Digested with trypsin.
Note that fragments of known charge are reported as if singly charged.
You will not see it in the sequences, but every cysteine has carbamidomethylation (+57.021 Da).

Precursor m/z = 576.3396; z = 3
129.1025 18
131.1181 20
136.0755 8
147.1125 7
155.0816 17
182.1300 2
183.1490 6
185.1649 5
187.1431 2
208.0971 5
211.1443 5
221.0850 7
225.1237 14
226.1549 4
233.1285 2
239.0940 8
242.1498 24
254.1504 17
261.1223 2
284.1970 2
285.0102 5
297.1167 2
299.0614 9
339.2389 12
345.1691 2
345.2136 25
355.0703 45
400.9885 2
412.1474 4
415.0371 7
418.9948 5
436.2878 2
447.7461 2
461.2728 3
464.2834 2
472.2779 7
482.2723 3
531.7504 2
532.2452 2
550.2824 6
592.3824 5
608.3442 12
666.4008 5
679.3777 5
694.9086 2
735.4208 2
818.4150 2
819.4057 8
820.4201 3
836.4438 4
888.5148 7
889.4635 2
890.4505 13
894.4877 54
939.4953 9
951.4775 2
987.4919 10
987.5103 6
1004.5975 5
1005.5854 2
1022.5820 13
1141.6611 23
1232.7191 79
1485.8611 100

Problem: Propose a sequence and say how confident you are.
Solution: LQPGVPLKPMLAHPTK, probability 0.99

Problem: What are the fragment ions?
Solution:
y_14	1485.8611
y_11	1232.7191
y_8	894.4877
y_3	345.2136
b_2	242.1498
y_1-H2O	129.1025
PG internal	155.0816
PGV internal	254.1504
b_2-NH3	225.1237
y_9	1022.5820
PLK internal	339.2389
y_11-NH3++	608.3442
y_1	147.1125
PL-CO internal	183.1490
PMLAH internal	550.2824
PGVPLK internal	592.3824
PL internal	211.1443
KP internal	226.1549
y_4	482.2723
y_13++	694.9086
PGVPL internal	464.2834
y_8++	447.7461
y_4-NH3++	233.1285

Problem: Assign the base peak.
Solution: m/z 1485.8611 is identified as y_14, representing the last 14 residues (PGVPLKPMLAHPTK), charge 1+.

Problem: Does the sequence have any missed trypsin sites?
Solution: Zero missed sites.

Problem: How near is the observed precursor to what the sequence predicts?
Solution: The calculated m/z comes out at 576.3394, for an error of +0.3 ppm.